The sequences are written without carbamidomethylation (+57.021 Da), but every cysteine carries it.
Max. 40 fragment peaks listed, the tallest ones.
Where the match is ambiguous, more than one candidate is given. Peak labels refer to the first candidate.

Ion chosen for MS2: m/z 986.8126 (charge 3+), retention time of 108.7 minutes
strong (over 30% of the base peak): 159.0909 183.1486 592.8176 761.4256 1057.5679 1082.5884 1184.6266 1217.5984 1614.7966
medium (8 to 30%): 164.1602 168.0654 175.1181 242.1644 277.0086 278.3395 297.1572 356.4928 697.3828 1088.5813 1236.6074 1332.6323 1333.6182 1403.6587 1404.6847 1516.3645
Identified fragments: y1 175.1181 | y7 761.4256 | y10 1057.5679 | y11 1217.5984 | y12 1332.6323 | y13 1403.6587 | b6 697.3828
Best match: IEQNLVLNCTCPIADCPAQPTGAFIR
Posterior probability: 90%
Runners-up: none in contention
PTMs: only the fixed ones; Theoretical neutral mass: 2957.4198 Da; Precursor mass error: -1.3 ppm; Cleavages seen: 7 of 25; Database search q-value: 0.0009; Protein: Cullin-9 (CUL9, Q8IWT3); Location: 2105-2130; Precursor neutral mass: 2957.416 Da

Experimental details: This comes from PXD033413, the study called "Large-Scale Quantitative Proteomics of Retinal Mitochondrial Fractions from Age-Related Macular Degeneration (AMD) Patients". Biological source: Homo sapiens. Recorded for this sample: material: retinal pigment epithelium, organelle-enriched fraction; clinical group: no AMD (Minnesota Grading System stage 1). Protein cleavage by trypsin. MS/MS acquired on Orbitrap Fusion Lumos.